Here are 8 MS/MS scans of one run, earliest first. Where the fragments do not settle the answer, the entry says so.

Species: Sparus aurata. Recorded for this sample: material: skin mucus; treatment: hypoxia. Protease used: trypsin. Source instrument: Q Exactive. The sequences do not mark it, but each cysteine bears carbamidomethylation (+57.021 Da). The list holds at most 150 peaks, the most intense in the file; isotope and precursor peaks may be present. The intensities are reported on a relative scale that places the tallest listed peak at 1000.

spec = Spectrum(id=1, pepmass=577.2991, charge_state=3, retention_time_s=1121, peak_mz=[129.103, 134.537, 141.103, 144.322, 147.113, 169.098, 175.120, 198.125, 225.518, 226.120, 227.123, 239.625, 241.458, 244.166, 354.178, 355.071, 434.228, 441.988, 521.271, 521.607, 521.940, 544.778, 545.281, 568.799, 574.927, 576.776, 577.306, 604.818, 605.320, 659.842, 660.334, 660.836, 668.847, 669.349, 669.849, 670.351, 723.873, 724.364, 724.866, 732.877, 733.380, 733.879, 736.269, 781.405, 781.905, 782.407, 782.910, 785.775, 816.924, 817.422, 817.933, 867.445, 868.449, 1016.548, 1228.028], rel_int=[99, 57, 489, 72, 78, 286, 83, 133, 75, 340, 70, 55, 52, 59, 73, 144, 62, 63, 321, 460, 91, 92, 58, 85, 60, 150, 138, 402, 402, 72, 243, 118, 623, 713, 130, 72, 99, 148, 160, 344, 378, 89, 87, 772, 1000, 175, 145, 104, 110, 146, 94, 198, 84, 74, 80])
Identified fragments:
175.120,y1
867.445,y8
434.228,y8++
604.818,y11++
668.847,y12++
732.877,y13++
781.405,y14++
521.271,y14+++
816.924,y15++
169.098,b2
660.334,y12-NH3++
724.364,y13-NH3++
141.103,a2
577.306,prec+++
198.125,internal PQ-CO
226.120,internal PQ
354.178,internal PQQ
227.123,internal PQ 13C
521.607,y14+++ 13C
521.940,y14+++ 13C2
605.320,y11++ 13C
660.836,y12-NH3++ 13C
669.349,y12++ 13C
669.849,y12++ 13C2
670.351,y12++ 13C3
724.866,y13-NH3++ 13C
733.380,y13++ 13C
733.879,y13++ 13C2
781.905,y14++ 13C
782.407,y14++ 13C2
782.910,y14++ 13C3
817.422,y15++ 13C
868.449,y8 13C
Top candidate: PAPQQGQRPGPQQGQR (90%)

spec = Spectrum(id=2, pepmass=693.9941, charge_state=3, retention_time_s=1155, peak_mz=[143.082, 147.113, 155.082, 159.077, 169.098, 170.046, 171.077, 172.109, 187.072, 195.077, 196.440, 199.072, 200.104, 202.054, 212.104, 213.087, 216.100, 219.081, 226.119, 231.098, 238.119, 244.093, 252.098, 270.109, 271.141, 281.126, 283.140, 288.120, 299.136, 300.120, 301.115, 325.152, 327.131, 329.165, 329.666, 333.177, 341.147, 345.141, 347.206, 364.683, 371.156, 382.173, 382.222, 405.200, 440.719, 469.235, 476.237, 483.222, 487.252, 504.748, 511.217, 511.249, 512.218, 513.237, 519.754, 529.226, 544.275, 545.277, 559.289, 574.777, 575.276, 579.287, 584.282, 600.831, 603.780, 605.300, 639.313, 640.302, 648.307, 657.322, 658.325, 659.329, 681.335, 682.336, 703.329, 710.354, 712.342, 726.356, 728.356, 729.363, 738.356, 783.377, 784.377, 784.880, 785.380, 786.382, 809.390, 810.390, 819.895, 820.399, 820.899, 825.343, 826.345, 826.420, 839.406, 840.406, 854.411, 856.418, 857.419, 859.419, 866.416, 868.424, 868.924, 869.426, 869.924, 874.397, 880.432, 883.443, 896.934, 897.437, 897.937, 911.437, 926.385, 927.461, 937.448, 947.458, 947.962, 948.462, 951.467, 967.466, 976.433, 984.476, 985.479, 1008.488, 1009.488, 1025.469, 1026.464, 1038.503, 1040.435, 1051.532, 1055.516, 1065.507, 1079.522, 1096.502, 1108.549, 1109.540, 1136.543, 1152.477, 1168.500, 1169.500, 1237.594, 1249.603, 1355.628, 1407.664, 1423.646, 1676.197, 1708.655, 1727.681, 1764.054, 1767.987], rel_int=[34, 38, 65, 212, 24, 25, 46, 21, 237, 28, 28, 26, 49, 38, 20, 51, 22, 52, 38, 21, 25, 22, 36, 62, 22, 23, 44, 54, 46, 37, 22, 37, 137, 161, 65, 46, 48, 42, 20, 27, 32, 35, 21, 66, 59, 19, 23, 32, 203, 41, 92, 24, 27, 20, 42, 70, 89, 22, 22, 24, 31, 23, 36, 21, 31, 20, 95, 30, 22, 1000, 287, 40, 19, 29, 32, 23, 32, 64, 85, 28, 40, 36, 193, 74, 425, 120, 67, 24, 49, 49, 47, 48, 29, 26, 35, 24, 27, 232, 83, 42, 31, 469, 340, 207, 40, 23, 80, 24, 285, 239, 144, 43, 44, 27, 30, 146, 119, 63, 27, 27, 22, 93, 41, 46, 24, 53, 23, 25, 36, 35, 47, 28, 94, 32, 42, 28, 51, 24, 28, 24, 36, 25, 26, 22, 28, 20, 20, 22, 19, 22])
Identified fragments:
147.113,y1
333.177,y3
487.252,y5
544.275,y6
657.322,y7
329.165,y7++
728.356,y8
364.683,y8++
785.380,y9
856.418,y10
927.461,y11
984.476,y12
1055.516,y13
784.377,y18++
819.895,y19++
868.424,y20++
896.934,y21++
947.458,y22++
187.072,b2
288.120,b3
345.141,b4
513.237,b6
726.356,b8
839.406,b9
1025.469,b11
1096.502,b12
648.307,b15++
1423.646,b17
874.397,b21++
639.313,y7-H2O
640.302,y7-NH3
710.354,y8-H2O
859.419,y20-H2O++
270.109,b3-H2O
327.131,b4-H2O
603.780,b14-H2O++
703.329,b17-H2O++
159.077,a2
143.082,internal AA
155.082,internal GP
169.098,internal PA
171.077,internal P(ox)G
200.104,internal AGA
212.104,internal GPG
213.087,internal ET-H2O
226.119,internal GPA
231.098,internal ET
244.093,internal GGE
271.141,internal AGAA
283.140,internal GPAG
299.136,internal GAP(ox)G
300.120,internal P(ox)GE
325.152,internal P(ox)GPG
341.147,internal PGGE
371.156,internal P(ox)GEA
382.173,internal P(ox)GPGG
382.222,internal PAGR
511.217,internal P(ox)GPGGE
329.666,y7++ 13C
512.218,internal P(ox)GPGGE 13C
545.277,y6 13C
658.325,y7 13C
659.329,y7 13C2
729.363,y8 13C
784.880,y18++ 13C
786.382,y9 13C
820.399,y19++ 13C
820.899,y19++ 13C2
840.406,b9 13C
857.419,y10 13C
868.924,y20++ 13C
869.426,y20++ 13C2
869.924,y20++ 13C3
897.437,y21++ 13C
897.937,y21++ 13C2
947.962,y22++ 13C
948.462,y22++ 13C2
985.479,y12 13C
1026.464,b11 13C
Top candidate: GETGPAGRP(ox)GEAGAAGAP(ox)GPGGEK (50%) or something unlisted (50%)

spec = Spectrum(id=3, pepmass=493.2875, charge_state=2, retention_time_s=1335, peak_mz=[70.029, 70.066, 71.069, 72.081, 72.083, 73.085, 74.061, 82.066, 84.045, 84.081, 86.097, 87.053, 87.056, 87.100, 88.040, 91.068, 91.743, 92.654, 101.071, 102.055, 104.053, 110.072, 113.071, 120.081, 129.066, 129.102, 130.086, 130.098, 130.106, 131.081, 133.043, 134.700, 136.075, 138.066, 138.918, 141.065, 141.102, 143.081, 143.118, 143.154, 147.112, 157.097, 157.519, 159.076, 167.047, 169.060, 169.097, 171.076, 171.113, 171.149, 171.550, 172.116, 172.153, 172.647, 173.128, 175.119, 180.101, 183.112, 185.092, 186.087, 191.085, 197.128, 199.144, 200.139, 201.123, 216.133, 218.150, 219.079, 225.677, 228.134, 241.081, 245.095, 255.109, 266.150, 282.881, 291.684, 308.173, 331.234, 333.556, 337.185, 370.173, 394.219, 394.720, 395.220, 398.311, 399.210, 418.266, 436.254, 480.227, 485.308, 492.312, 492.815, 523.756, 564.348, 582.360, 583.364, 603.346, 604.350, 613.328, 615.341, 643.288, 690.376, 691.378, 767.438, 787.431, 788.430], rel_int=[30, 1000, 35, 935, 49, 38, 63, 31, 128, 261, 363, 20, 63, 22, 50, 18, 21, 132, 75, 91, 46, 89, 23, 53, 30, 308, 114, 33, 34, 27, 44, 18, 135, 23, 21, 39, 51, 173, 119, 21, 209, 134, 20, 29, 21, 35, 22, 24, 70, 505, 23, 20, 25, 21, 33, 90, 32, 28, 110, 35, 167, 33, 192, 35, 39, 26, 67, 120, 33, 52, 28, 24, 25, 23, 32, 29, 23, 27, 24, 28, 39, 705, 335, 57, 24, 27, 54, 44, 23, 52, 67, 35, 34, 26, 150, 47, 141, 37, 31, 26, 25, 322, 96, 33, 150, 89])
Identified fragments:
147.112,y1
218.150,y2
331.234,y3
418.266,y4
603.346,y6
690.376,y7
787.431,y8
394.219,y8++
199.144,b2
129.102,y1-H2O
130.086,y1-NH3
200.139,y2-H2O
201.123,y2-NH3
171.149,a2
157.097,internal PS-CO
185.092,internal PS
186.087,internal GQ
197.128,internal VP
370.173,internal PSGQ
70.066,immonium P
72.081,immonium V
84.045,immonium Q-NH3
84.081,immonium K-NH3
86.097,immonium L/I
101.071,immonium Q
71.069,immonium P 13C
73.085,immonium V 13C
87.100,immonium L/I 13C
130.106,y1-H2O 13C
172.153,a2 13C
394.720,y8++ 13C
395.220,y8++ 13C2
604.350,y6 13C
691.378,y7 13C
788.430,y8 13C
Top candidate: VVPSGQSLAK (99%)

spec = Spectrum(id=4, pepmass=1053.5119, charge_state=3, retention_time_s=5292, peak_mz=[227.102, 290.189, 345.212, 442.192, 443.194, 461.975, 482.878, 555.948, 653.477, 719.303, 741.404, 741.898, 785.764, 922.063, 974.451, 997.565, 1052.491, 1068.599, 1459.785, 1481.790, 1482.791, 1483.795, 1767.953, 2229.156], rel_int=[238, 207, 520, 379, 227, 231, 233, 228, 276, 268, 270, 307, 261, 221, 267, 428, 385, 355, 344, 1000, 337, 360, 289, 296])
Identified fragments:
345.212,y3
997.565,y9
1068.599,y10
1481.790,y15
741.404,y15++
974.451,b9
227.102,internal PE
442.192,internal PESQ
443.194,internal PESQ 13C
1482.791,y15 13C
1483.795,y15 13C2
Top candidate: QNSSTDDLLSSSPESQPGGTTAPTNVLQPTK isolated at M+1 (60%) or something unlisted (40%)

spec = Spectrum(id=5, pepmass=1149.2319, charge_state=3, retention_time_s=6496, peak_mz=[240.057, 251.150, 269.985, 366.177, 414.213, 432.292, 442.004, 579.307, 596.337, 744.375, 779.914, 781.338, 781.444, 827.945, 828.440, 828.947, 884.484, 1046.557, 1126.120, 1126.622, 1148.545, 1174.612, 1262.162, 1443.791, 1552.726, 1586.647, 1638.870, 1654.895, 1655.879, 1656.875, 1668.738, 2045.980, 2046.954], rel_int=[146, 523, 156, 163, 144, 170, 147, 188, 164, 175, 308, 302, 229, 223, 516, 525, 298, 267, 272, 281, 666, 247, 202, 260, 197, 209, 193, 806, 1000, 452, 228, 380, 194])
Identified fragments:
781.444,y7
1046.557,y10
1174.612,y11
1443.791,y14
779.914,y15++
1655.879,y16
828.440,y16++
1126.120,y22++
579.307,y11-NH3++
1638.870,y16-NH3
596.337,internal PANTVL
828.947,y16++ 13C
1126.622,y22++ 13C
1656.875,y16 13C
Top candidate: SLMGCGTSQGDTPANTVLPN(deam)GLVQGHAYTITGVK (40%) or SLMGCGTSQGDTPANTVLPNGLVQGHAYTITGVK isolated at M+1 (10%) or something unlisted (50%)
Deamidation and a 13C precursor both add about 1 Da.

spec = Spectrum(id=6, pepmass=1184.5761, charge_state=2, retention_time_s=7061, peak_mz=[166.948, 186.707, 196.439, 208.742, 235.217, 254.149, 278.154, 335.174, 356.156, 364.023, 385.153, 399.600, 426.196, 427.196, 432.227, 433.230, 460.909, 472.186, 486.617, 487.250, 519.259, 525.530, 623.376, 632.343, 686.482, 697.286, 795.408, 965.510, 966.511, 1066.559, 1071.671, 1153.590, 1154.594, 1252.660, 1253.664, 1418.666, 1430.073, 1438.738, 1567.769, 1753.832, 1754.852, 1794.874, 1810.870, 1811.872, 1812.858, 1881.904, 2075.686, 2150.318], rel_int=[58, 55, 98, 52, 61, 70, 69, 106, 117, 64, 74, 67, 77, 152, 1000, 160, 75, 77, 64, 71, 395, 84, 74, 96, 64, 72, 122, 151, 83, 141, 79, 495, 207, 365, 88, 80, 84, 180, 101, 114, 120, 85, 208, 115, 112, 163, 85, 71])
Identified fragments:
278.154,y2
335.174,y3
432.227,y4
519.259,y5
632.343,y6
795.408,y7
965.510,y9
1066.559,y10
1153.590,y11
1252.660,y12
1438.738,y13
1567.769,y14
1753.832,y16
1810.870,y17
1881.904,y18
487.250,b5
254.149,b3-H2O
433.230,y4 13C
966.511,y9 13C
1154.594,y11 13C
1253.664,y12 13C
1811.872,y17 13C
Top candidate: ISANTAGGEEWVSTGLYLSPGMK (75%) or something unlisted (25%)

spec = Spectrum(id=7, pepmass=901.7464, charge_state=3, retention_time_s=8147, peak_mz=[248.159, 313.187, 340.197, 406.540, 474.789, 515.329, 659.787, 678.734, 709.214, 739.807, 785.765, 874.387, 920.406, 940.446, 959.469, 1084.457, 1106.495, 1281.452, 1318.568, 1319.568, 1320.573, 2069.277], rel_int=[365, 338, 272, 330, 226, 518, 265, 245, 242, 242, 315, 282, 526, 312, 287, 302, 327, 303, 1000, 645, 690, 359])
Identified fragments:
248.159,y2
920.406,y7
1106.495,y8
1318.568,y10
659.787,y10++
739.807,y11++
313.187,b4
940.446,b10-H2O
1319.568,y10 13C
1320.573,y10 13C2
Top candidate: ALGALVDSCAPGLCPDWDQWDQTK (90%)

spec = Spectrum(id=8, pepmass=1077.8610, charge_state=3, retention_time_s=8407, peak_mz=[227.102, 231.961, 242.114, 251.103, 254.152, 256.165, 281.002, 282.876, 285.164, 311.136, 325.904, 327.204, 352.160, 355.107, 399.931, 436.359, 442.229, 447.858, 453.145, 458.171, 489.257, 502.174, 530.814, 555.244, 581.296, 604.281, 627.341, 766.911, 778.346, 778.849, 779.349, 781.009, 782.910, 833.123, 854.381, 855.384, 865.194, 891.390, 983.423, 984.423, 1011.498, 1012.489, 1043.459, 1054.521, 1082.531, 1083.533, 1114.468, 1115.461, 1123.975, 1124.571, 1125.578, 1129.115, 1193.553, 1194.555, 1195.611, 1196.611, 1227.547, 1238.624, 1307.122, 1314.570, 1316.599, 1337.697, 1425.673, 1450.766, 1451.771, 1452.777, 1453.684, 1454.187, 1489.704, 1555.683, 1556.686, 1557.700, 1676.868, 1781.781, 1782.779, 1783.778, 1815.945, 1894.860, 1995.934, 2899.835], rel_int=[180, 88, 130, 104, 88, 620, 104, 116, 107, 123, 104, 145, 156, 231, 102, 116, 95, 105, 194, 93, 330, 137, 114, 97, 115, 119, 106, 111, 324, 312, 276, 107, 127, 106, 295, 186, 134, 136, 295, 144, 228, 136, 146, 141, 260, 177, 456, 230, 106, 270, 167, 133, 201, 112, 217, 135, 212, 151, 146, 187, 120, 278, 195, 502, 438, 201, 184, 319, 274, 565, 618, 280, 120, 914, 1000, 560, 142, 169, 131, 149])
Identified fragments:
489.257,y3
604.281,y4
854.381,y6
983.423,y7
1114.468,y8
1227.547,y9
1314.570,y10
1555.683,y13
778.346,y13++
1781.781,y15
891.390,y15++
1894.860,y16
256.165,b3
327.204,b4
1238.624,b13
1337.697,b14
1450.766,b15
1676.868,b17
227.102,internal PE
242.114,internal PGS
251.103,internal SY
352.160,internal VDH
442.229,internal PGSSL
555.244,internal PEPGSS
778.849,y13++ 13C
779.349,y13++ 13C2
855.384,y6 13C
984.423,y7 13C
1451.771,b15 13C
1452.777,b15 13C2
1556.686,y13 13C
1557.700,y13 13C2
1782.779,y15 13C
1783.778,y15 13C2
Top candidate: AALAGGTTMIVDHVIPEPGSSLMESYDQWR (90%)